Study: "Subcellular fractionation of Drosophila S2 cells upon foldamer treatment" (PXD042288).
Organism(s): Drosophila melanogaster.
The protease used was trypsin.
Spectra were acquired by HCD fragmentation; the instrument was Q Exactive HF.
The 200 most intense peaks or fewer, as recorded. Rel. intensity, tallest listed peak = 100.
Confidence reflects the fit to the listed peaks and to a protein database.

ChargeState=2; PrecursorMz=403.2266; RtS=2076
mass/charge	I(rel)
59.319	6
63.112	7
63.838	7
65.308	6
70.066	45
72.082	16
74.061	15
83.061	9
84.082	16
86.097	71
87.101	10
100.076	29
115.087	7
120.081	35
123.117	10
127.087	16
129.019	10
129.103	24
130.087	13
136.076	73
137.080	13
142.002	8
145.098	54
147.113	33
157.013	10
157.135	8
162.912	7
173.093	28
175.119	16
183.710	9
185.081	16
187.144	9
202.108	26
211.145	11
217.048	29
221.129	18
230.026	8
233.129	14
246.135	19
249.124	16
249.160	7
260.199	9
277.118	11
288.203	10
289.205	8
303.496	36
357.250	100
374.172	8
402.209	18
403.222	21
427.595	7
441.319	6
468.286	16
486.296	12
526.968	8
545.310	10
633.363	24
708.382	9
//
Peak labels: 147.11 (y1 +K) | 260.20 (y2 +L) | 357.25 (y3 +P) | 486.30 (y4 +E) | 633.36 (y5 +F) | 173.09 (b2 +AT) | 129.10 (y1-H2O) | 130.09 (y1-NH3) | 468.29 (y4-H2O) | 145.10 (a2) | 211.15 (internal-PL) | 221.13 (internal-TF-CO) | 249.12 (internal-TF) | 277.12 (internal-FE) | 374.17 (internal-FEP) | 70.07 (immonium P) | 74.06 (immonium T) | 84.08 (immonium K-NH3) | 86.10 (immonium L/I) | 120.08 (immonium F) | 87.10 (immonium L/I 13C)
Ranking:
1) ATFEPLK	near certain, 99%
Modified residues: none
Molecular formula: C38H60N8O11
Theoretical neutral mass: 804.4382 Da
Precursor mass error: +0.6 ppm
Intensity explained: 52%
Bond coverage: 5 of 6
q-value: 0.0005
Residues the ladder does not order: A1-T2